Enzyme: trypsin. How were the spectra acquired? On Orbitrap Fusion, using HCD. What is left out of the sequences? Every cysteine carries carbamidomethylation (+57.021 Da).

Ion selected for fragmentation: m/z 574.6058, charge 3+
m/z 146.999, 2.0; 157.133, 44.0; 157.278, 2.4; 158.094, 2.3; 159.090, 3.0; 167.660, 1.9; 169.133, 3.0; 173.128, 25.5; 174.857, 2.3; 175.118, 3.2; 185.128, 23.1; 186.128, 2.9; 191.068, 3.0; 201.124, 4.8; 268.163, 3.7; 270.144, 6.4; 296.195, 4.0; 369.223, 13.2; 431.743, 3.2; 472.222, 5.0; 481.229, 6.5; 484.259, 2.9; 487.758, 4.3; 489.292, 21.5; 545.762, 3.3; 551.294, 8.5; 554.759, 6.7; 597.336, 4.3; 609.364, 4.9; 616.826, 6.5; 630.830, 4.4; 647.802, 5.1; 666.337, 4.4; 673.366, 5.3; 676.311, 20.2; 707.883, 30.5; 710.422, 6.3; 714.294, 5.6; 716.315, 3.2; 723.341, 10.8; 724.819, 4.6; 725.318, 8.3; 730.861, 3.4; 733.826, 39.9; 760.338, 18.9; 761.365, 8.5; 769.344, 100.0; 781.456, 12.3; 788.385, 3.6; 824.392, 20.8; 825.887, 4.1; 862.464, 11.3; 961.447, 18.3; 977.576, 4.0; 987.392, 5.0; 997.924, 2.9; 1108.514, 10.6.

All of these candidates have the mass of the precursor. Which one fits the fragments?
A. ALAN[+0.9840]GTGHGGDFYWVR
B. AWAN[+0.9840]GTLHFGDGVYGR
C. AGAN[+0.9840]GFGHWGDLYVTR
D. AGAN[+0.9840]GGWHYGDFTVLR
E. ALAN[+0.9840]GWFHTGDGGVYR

Option E. How many b and y ions does each candidate match? 9 for A, 4 for B, 2 for C, 2 for D and 15 for E.

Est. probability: 99%
Peak labels:
175.118: y1
551.294: y5
723.341: y7
824.392: y8
961.447: y9
481.229: y9(2+)
1108.514: y10
554.759: y10(2+)
647.802: y11(2+)
676.311: y12(2+)
733.826: y13(2+)
769.344: y14(2+)
825.887: y15(2+)
185.128: b2
761.365: b7
158.094: y1-17
472.222: y9-18(2+)
545.762: y10-18(2+)
724.819: y13-18(2+)
725.318: y13-17(2+)
760.338: y14-18(2+)
157.133: a2
159.090: Imm-W